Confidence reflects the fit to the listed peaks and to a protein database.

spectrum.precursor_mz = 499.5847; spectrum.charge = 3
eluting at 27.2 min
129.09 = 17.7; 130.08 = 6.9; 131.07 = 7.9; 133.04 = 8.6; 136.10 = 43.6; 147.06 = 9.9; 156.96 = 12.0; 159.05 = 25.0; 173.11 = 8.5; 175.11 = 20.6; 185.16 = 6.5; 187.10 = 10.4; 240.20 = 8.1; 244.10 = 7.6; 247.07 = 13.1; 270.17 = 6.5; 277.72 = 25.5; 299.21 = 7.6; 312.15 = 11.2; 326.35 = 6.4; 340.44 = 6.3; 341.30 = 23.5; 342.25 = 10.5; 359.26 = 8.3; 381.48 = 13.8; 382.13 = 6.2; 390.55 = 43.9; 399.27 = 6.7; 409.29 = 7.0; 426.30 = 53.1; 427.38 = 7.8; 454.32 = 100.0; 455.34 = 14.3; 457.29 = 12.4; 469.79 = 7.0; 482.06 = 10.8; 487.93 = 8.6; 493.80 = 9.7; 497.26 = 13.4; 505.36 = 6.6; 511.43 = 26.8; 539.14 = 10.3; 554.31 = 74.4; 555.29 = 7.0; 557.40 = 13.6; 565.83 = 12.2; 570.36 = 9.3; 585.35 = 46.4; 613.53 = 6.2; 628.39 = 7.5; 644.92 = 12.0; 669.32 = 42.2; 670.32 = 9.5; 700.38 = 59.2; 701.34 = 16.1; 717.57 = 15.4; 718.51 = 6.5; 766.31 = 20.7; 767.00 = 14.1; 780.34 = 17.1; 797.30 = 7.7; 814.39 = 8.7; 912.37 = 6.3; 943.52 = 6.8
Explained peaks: {"a(1)": 129.09, "y(1)": 175.11, "b(2)": 270.17, "y(5)^2+": 277.72, "y(2)": 312.15, "y(6)-18^2+": 326.35, "b(3)": 341.30, "y(7)^2+": 399.27, "y(3)-17": 409.29, "y(3)": 426.30, "y(3) isotope": 427.38, "b(4)": 454.32, "b(4) isotope": 455.34, "parent-18^3+": 493.80, "y(4)": 497.26, "y(5)": 554.31, "y(5) isotope": 555.29, "a(5)": 557.40, "b(5)": 585.35, "y(6)": 669.32, "y(6) isotope": 670.32, "b(6)": 700.38, "b(6) isotope": 701.34, "y(7)-17": 780.34, "y(7)": 797.30, "y(8)": 912.37, "b(8)": 943.52}
Possible identities:
  RLAIMDQDGANHR (confidence 99%)
PTMs: none
Calculated mass: 1495.7314 Da
Mass error: +0.6 ppm
Cleavages seen: 11 of 12
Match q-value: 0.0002
Protein: Tol-Pal system protein TolB (tolB, A0ABU5LV43)
Location: 218-230
Neutral mass: 1495.732 Da
Order not shown by the fragments: R1-L2

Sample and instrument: Species in the dataset: Rhizobium sp. Leaf68 and Sphingomonas sp. Leaf257. Peptides were generated by digestion with trypsin. Acquisition details: instrument Orbitrap Fusion, fragmentation HCD. Low-resolution MS/MS; allow 0.5 m/z on fragment masses.